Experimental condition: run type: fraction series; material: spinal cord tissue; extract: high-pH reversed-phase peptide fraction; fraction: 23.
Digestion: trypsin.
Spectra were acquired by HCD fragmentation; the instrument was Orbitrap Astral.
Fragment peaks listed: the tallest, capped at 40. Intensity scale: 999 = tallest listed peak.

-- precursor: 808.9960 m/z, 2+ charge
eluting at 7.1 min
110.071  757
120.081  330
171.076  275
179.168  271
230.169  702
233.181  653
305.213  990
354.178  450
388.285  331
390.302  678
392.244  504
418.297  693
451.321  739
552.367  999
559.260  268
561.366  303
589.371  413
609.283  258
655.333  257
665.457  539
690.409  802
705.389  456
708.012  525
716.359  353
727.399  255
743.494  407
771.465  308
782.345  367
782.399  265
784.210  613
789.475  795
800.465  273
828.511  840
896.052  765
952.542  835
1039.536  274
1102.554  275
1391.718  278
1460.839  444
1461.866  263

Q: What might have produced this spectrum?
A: [+304.2071]-IGNTVYITK[+304.2071]
How sure: 99%

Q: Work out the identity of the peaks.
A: 451.321 = y1+ | 552.367 = y2+ | 665.457 = y3+ | 828.511 = y4+ | 418.297 = b1+ | 589.371 = b3+ | 690.409 = b4+ | 789.475 = b5+ | 952.542 = b6+ | 771.465 = b5-H2O+ | 390.302 = a1+ | 561.366 = a3+ | 305.213 = whole tag

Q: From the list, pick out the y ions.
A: y1, y2, y3 and y4.